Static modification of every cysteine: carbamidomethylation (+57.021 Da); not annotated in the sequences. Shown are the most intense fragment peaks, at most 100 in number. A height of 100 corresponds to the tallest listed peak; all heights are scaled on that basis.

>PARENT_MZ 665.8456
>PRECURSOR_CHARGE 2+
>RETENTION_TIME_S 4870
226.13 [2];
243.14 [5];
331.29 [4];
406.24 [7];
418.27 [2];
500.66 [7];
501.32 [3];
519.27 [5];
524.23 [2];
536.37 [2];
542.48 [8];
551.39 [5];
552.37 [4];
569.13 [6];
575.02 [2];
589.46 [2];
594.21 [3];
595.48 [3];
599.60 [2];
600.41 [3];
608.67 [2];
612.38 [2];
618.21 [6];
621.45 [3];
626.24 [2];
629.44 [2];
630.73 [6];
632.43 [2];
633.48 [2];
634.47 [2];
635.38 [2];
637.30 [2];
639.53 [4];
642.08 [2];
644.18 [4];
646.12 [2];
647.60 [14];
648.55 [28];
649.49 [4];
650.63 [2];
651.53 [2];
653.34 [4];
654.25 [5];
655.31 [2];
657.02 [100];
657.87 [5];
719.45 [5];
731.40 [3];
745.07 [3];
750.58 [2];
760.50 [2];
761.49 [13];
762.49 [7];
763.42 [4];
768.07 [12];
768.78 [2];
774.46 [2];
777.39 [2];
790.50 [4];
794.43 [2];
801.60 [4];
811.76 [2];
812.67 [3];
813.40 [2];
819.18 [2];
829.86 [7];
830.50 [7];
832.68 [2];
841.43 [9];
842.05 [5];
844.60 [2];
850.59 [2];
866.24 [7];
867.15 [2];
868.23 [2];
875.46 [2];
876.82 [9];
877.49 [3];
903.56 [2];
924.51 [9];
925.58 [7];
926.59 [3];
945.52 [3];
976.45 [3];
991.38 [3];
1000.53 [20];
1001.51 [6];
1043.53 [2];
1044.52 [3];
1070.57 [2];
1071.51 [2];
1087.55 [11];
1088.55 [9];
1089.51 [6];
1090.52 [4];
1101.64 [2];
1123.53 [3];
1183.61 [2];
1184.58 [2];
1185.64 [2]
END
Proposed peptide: DNTPLATVTGDVK
Certainty: 99%
PTMs: none
Calculated monoisotopic mass: 1329.6776 Da
Precursor error: -0.7 ppm
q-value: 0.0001
Stretches of unproven order: D1-T3, P4-L5, T7-V8, T9-V12
Explained peaks:
b3	331.29
y5	519.27
b6-18	594.21
y6-18	600.41
b6	612.38
parent-18(2+)	657.02
y7	719.45
y8	790.50
y10	1000.53
y10+i	1001.51
b12	1184.58
b12+i	1185.64

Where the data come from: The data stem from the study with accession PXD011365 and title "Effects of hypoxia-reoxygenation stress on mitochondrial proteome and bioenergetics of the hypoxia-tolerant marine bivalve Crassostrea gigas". The biological source of the sample is Magallana gigas. Experimental condition: material: gill mitochondria; extract: phosphoprotein-enriched mitochondrial proteins. The digesting enzyme was trypsin. The peptide ions were fragmented by CID. Fragments were measured at unit resolution, so match them within 0.5 m/z.